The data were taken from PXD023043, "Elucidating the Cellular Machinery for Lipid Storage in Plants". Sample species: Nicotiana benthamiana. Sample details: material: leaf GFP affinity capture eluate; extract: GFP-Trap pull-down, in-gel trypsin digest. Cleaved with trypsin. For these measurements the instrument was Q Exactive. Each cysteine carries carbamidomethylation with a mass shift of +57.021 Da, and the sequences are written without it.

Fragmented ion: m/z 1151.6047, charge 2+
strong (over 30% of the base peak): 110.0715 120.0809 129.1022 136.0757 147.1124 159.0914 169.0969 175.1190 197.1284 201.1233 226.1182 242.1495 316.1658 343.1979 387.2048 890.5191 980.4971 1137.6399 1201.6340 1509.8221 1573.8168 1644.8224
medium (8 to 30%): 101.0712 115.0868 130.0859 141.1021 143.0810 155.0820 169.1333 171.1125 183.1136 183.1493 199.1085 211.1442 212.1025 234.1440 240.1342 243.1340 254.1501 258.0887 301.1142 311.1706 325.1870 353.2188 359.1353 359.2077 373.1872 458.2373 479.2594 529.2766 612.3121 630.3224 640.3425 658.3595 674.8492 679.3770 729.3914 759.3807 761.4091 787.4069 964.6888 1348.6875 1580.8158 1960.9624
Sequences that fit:
#1 AAVTPAFAPQFPGLNGLGISM(+15.99)AR [90%]
PTMs: oxidation on M21 | Molecular formula: C104H164N28O29S | Theoretical neutral mass: 2301.1940 Da | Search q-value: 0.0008 | Observed mass: 2301.195 Da
Assignments:
175.12: y1
1201.63: y12
1348.69: y13
674.85: y13²⁺
1573.82: y15
787.41: y15²⁺
1644.82: y16
980.50: y19²⁺
143.08: b2
242.15: b3
343.20: b4
658.36: b7
729.39: b8
1137.64: y12-CH4SO
1509.82: y15-CH4SO
325.19: b4-H2O
640.34: b7-H2O
115.09: a2
316.17: internal-PAF
373.19: internal-PQF
387.20: internal-PAFA
612.31: internal-PAFAPQ
101.07: immonium Q
120.08: immonium F